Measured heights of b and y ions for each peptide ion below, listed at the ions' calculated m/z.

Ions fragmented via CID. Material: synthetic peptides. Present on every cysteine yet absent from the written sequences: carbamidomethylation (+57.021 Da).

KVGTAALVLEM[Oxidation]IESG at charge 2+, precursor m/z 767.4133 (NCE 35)
228.17	1	b(2)
285.19	1	b(3)
292.11	4	y(3)
321.20	1	b(7)^2
386.24	2	b(4)
405.20	4	y(4)
427.28	1	b(9)^2
457.28	4	b(5)
491.80	1	b(10)^2
528.31	14	b(6)
552.23	11	y(5)
565.32	9	b(11)^2
621.86	11	b(12)^2
641.40	50	b(7)
681.28	22	y(6)
686.38	45	b(13)^2
729.90	39	b(14)^2
740.47	100	b(8)
794.36	41	y(7)
853.55	46	b(9)
893.43	29	y(8)
982.59	28	b(10)
1006.51	11	y(9)
1077.55	5	y(10)
1129.63	20	b(11)
1148.59	2	y(11)
1242.71	33	b(12)
1249.63	1	y(12)
1306.66	4	y(13)
1371.76	4	b(13)
1405.72	1	y(14)

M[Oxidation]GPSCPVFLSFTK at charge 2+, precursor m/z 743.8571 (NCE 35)
248.16	3	y(2)
302.12	1	b(3)
389.15	2	b(4)
395.23	9	y(3)
421.24	1	y(7)^2
469.77	1	y(8)^2
482.26	33	y(4)
549.18	15	b(5)
595.34	15	y(5)
641.83	70	y(11)^2
646.23	1	b(6)
670.34	8	y(12)^2
841.48	2	y(7)
892.37	5	b(8)
938.53	100	y(8)
1005.45	16	b(9)
1092.49	5	b(10)
1098.57	23	y(9)
1185.60	6	y(10)
1239.55	3	b(11)
1282.65	11	y(11)
1339.67	4	y(12)
1340.60	4	b(12)

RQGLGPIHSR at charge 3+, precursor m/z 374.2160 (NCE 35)
143.09	1	b(2)^2
171.60	1	b(3)^2
175.12	5	y(1)
200.11	23	y(3)^2
228.14	2	b(4)^2
256.65	4	y(4)^2
262.15	29	y(2)
285.17	2	b(2)
305.18	56	y(5)^2
333.69	26	y(6)^2
342.19	15	b(3)
361.72	3	b(7)^2
390.23	1	y(7)^2
399.21	88	y(3)
418.74	2	y(8)^2
430.25	12	b(8)^2
455.27	22	b(4)
473.76	5	b(9)^2
482.77	4	y(9)^2
512.29	100	y(4)
609.35	10	y(5)
666.37	6	y(6)
722.43	16	b(7)
779.45	1	y(7)
836.47	1	y(8)
859.49	1	b(8)

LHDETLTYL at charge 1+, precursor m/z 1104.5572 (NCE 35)
366.18	2	b(3)
396.21	1	y(3)
495.22	3	b(4)
596.27	7	b(5)
610.34	1	y(5)
709.35	32	b(6)
739.39	1	y(6)
810.40	35	b(7)
854.41	1	y(7)
973.46	100	b(8)
991.47	4	y(8)

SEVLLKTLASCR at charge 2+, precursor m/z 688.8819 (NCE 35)
217.08	11	b(2)
316.15	29	b(3)
335.15	3	y(2)
354.18	1	y(6)^2
386.23	1	b(7)^2
418.23	3	y(7)^2
422.18	15	y(3)
429.23	25	b(4)
474.77	5	y(8)^2
478.29	1	b(9)^2
493.22	29	y(4)
521.81	1	b(10)^2
531.31	12	y(9)^2
542.32	17	b(5)
580.84	47	y(10)^2
606.30	26	y(5)
645.37	2	y(11)^2
670.41	6	b(6)
707.35	100	y(6)
771.46	11	b(7)
835.45	75	y(7)
884.55	6	b(8)
948.53	40	y(8)
955.58	7	b(9)
1042.61	1	b(10)
1061.61	11	y(9)
1160.68	3	y(10)
1202.64	1	b(11)

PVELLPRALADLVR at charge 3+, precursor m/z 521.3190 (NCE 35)
175.12	2	y(1)
194.14	1	y(3)^2
197.13	17	b(2)
251.65	1	y(4)^2
274.19	1	y(2)
287.17	1	y(5)^2
326.17	12	b(3)
343.71	1	y(6)^2
379.23	1	y(7)^2
387.27	16	y(3)
403.25	2	b(7)^2
438.77	1	b(8)^2
439.26	10	b(4)
457.28	1	y(8)^2
495.31	3	b(9)^2
502.30	3	y(4)
505.81	28	y(9)^2
530.83	1	b(10)^2
552.34	5	b(5)
562.35	36	y(10)^2
573.34	4	y(5)
588.34	12	b(11)^2
618.89	50	y(11)^2
644.88	3	b(12)^2
649.39	1	b(6)
686.42	1	y(6)
694.42	1	b(13)^2
732.95	100	y(13)^2
757.46	2	y(7)
805.49	1	b(7)
876.53	1	b(8)
989.61	1	b(9)
1010.61	1	y(9)
1060.65	1	b(10)
1175.68	1	b(11)
1288.76	1	b(12)

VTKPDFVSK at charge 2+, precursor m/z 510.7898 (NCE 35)
147.11	1	y(1)
201.12	5	b(2)
234.14	4	y(2)
271.15	1	b(5)^2
329.22	2	b(3)
333.21	1	y(3)
394.22	1	b(7)^2
410.73	55	y(7)^2
426.27	2	b(4)
437.74	1	b(8)^2
461.26	21	y(8)^2
480.28	13	y(4)
541.30	7	b(5)
595.31	2	y(5)
688.37	1	b(6)
692.36	100	y(6)
787.43	6	b(7)
820.46	21	y(7)
874.47	4	b(8)
921.50	2	y(8)

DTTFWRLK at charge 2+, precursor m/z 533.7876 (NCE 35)
217.08	4	b(2)
260.20	4	y(2)
318.13	2	b(3)
375.23	12	y(5)^2
404.19	2	b(6)^2
416.30	29	y(3)
425.75	57	y(6)^2
460.73	1	b(7)^2
465.20	2	b(4)
476.27	100	y(7)^2
602.38	55	y(4)
651.28	2	b(5)
749.45	43	y(5)
807.38	9	b(6)
850.49	22	y(6)
920.46	14	b(7)
951.54	1	y(7)

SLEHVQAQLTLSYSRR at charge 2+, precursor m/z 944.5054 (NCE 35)
330.17	1	b(3)
331.22	1	y(2)
418.25	1	y(3)
447.23	7	b(8)^2
467.22	9	b(4)
498.29	2	y(8)^2
554.29	1	b(10)^2
562.31	1	y(9)^2
566.29	16	b(5)
581.32	1	y(4)
654.35	1	b(12)^2
661.86	2	y(11)^2
668.35	8	y(5)
694.35	12	b(6)
711.40	7	y(12)^2
765.39	10	b(7)
779.93	100	y(13)^2
781.43	21	y(6)
844.45	13	y(14)^2
882.48	8	y(7)
893.45	10	b(8)
995.56	3	y(8)
1006.53	6	b(9)
1107.58	8	b(10)
1123.62	2	y(9)
1194.66	4	y(10)
1220.66	4	b(11)
1307.70	4	b(12)
1322.72	3	y(11)
1421.79	2	y(12)
1470.76	2	b(13)
1557.79	1	b(14)
1687.89	1	y(14)
1713.89	14	b(15)

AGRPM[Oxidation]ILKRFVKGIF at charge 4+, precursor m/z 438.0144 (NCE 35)
129.07	1	b(2)
143.09	1	b(3)^2
166.09	15	y(1)
265.13	3	b(5)^2
279.17	1	y(2)
282.18	1	y(5)^2
285.17	2	b(3)
289.51	1	y(7)^3
295.18	1	b(8)^3
321.67	2	b(6)^2
332.21	1	y(8)^3
336.19	1	y(3)
355.72	1	y(6)^2
369.91	3	y(9)^3
378.22	2	b(7)^2
382.22	1	b(4)
407.60	1	y(10)^3
429.26	3	b(11)^3
442.26	1	b(8)^2
464.29	3	y(4)
471.96	12	b(12)^3
488.96	10	y(12)^3
490.96	6	b(13)^3
497.81	23	y(8)^2
529.26	100	b(5)
541.00	4	y(13)^3
554.36	12	y(9)^2
563.36	4	y(5)
593.85	1	b(10)^2
610.90	17	y(10)^2
642.34	3	b(6)
643.38	2	b(11)^2
684.42	1	y(11)^2
707.43	5	b(12)^2
710.42	1	y(6)
732.94	2	y(12)^2
735.94	3	b(13)^2
755.42	1	b(7)
792.48	1	b(14)^2
866.52	1	y(7)
883.52	1	b(8)
994.62	1	y(8)

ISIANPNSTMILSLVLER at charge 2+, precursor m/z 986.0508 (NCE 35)
304.16	1	y(2)
314.21	1	b(3)
385.24	3	b(4)
417.25	11	y(3)
499.29	5	b(5)
516.31	22	y(4)
587.85	1	y(10)^2
596.34	1	b(6)
629.40	17	y(5)
631.36	1	y(11)^2
688.38	1	y(12)^2
710.38	3	b(7)
716.43	23	y(6)
736.91	9	y(13)^2
793.93	8	y(14)^2
797.42	1	b(8)
829.45	36	y(15)^2
829.51	36	y(7)
885.99	6	y(16)^2
898.46	2	b(9)
929.51	2	y(17)^2
942.60	20	y(8)
1029.50	5	b(10)
1073.64	12	y(9)
1142.59	10	b(11)
1174.69	11	y(10)
1255.67	5	b(12)
1261.72	9	y(11)
1342.70	7	b(13)
1375.76	4	y(12)
1455.79	10	b(14)
1472.81	100	y(13)
1554.86	7	b(15)
1586.86	19	y(14)
1657.89	4	y(15)
1667.94	1	b(16)
1796.98	1	b(17)

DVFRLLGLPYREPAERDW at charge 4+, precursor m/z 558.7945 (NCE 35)
205.10	1	y(1)
215.10	3	b(2)
238.62	1	y(3)^2
259.64	1	b(4)^2
303.14	1	y(4)^2
316.18	1	b(5)^2
320.12	1	y(2)
362.17	1	b(3)
372.72	3	b(6)^2
387.18	2	y(6)^2
401.23	7	b(7)^2
407.86	1	y(9)^3
444.26	14	b(11)^3
451.70	1	y(7)^2
457.78	36	b(8)^2
476.23	1	y(3)
477.91	4	y(11)^3
487.27	1	b(12)^3
496.91	2	y(12)^3
506.30	1	b(9)^2
518.27	1	b(4)
519.62	1	b(13)^3
529.75	1	y(8)^2
534.61	1	y(13)^3
543.30	1	b(14)^3
572.30	1	y(14)^3
586.32	1	b(15)^3
587.83	1	b(10)^2
605.27	1	y(4)
611.29	3	y(9)^2
624.34	2	y(15)^3
631.36	3	b(5)
638.35	1	b(16)^3
659.81	100	y(10)^2
665.89	1	b(11)^2
676.69	1	b(17)^3
706.38	1	y(17)^3
716.35	3	y(11)^2
730.41	1	b(12)^2
744.87	34	y(12)^2
773.36	1	y(6)
778.93	1	b(13)^2
801.41	14	y(13)^2
801.46	14	b(7)
814.45	1	b(14)^2
902.40	1	y(7)
914.55	12	b(8)
1009.53	1	y(16)^2
1011.60	1	b(9)
1014.54	1	b(17)^2
1221.56	1	y(9)

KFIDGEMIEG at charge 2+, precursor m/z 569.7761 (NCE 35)
205.08	14	y(2)
276.17	2	b(2)
281.16	1	b(5)^2
318.17	6	y(3)
389.25	9	b(3)
411.20	2	b(7)^2
449.21	11	y(4)
467.74	15	b(8)^2
504.28	9	b(4)
532.26	100	b(9)^2
561.30	14	b(5)
578.25	1	y(5)
635.27	3	y(6)
690.35	19	b(6)
750.30	8	y(7)
821.39	28	b(7)
863.38	2	y(8)
934.47	93	b(8)
1010.45	2	y(9)
1063.51	1	b(9)